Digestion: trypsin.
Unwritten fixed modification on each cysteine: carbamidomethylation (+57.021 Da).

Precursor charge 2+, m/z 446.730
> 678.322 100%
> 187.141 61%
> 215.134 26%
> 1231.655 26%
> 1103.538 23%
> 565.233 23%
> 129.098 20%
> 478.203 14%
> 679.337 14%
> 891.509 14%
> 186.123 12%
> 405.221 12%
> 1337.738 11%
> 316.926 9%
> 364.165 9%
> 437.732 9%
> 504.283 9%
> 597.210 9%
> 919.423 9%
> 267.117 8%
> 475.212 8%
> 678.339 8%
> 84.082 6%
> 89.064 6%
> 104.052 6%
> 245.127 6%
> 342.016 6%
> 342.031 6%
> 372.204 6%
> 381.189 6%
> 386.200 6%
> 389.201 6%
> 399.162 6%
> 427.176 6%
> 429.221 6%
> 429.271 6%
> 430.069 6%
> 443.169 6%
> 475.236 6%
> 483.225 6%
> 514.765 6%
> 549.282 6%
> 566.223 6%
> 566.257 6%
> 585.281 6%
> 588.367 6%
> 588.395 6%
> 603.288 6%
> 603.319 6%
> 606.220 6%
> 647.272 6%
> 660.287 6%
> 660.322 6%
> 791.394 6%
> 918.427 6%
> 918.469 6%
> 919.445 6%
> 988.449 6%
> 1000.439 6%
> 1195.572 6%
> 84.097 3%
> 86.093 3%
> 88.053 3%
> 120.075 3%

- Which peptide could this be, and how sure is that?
  TLLSNGCK - secure

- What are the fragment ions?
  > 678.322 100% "y6"
> 187.141 61% "a2"
> 215.134 26% "b2"
> 1231.655 26% "n/a"
> 1103.538 23% "n/a"
> 565.233 23% "y5"
> 129.098 20% "y1-H2O"
> 478.203 14% "y4"
> 679.337 14% "y6 iso1"
> 891.509 14% "n/a"
> 186.123 12% "n/a"
> 405.221 12% "n/a"
> 1337.738 11% "n/a"
> 316.926 9% "n/a"
> 364.165 9% "y3"
> 437.732 9% "parent-H2O^2"
> 504.283 9% "n/a"
> 597.210 9% "n/a"
> 919.423 9% "n/a"
> 267.117 8% "n/a"
> 475.212 8% "n/a"
> 678.339 8% "n/a"
> 84.082 6% "imm(K-NH3)"
> 89.064 6% "n/a"
> 104.052 6% "n/a"
> 245.127 6% "n/a"
> 342.016 6% "n/a"
> 342.031 6% "n/a"
> 372.204 6% "n/a"
> 381.189 6% "n/a"
> 386.200 6% "n/a"
> 389.201 6% "n/a"
> 399.162 6% "n/a"
> 427.176 6% "n/a"
> 429.221 6% "n/a"
> 429.271 6% "n/a"
> 430.069 6% "n/a"
> 443.169 6% "n/a"
> 475.236 6% "n/a"
> 483.225 6% "n/a"
> 514.765 6% "n/a"
> 549.282 6% "n/a"
> 566.223 6% "n/a"
> 566.257 6% "n/a"
> 585.281 6% "n/a"
> 588.367 6% "n/a"
> 588.395 6% "n/a"
> 603.288 6% "n/a"
> 603.319 6% "n/a"
> 606.220 6% "n/a"
> 647.272 6% "n/a"
> 660.287 6% "n/a"
> 660.322 6% "y6-H2O"
> 791.394 6% "y7"
> 918.427 6% "n/a"
> 918.469 6% "n/a"
> 919.445 6% "n/a"
> 988.449 6% "n/a"
> 1000.439 6% "n/a"
> 1195.572 6% "n/a"
> 84.097 3% "n/a"
> 86.093 3% "imm(L/I)"
> 88.053 3% "n/a"
> 120.075 3% "n/a"